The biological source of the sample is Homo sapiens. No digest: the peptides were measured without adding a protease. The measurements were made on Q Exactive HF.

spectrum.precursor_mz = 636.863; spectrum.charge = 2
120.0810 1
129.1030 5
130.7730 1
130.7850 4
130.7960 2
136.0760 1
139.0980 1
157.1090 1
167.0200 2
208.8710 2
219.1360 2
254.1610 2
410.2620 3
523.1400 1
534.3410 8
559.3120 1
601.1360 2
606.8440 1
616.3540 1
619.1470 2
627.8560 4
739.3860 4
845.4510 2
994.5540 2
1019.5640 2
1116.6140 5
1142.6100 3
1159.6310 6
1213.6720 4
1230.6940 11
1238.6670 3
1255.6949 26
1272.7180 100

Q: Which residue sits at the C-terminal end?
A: Leucine or isoleucine, i.e. L/I.

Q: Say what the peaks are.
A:
ion	m/z
immonium F	120.0810
b2	254.1610
b3	410.2620
y4	534.3410
precursor-H2O++	627.8560
b6	739.3860
y7-H2O	845.4510
b8	994.5540
y8	1019.5640
y9	1116.6140
precursor	1272.7180

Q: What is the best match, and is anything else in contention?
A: RPREAEVRFL
Estimated confidence: near certain
Close rivals: none